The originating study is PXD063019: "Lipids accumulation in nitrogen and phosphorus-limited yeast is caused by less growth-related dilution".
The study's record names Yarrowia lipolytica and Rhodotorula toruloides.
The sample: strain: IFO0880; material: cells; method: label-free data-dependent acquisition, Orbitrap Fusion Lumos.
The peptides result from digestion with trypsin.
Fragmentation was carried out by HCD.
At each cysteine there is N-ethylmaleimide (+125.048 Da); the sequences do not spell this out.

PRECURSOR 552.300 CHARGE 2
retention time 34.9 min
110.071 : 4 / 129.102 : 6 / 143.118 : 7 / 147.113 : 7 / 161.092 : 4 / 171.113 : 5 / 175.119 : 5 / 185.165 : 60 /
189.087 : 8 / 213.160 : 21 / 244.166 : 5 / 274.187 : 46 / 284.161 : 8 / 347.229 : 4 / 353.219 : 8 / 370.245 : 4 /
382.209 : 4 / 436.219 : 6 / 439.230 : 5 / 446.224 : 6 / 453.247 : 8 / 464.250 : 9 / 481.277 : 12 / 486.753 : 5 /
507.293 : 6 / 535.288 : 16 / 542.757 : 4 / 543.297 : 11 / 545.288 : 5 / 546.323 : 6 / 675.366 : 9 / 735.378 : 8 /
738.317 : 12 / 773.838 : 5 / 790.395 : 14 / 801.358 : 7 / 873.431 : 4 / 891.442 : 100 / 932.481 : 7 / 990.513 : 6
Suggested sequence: LVTDEAQLSK
Probability: 99%
Other possibilities: -
Formula: C47H82N12O18
Monoisotopic mass: 1102.5870 Da
Neutral mass: 1102.585 Da
Fragment assignments: {"y1-18": 129.102, "y1": 147.113, "a2": 185.165, "b2": 213.160, "y3": 347.229, "y8^2+": 446.224, "y9-18^2+": 486.753, "prec-18^2+": 543.297, "y5": 546.323, "y6": 675.366, "y7": 790.395, "y8-18": 873.431, "y8": 891.442, "y9": 990.513}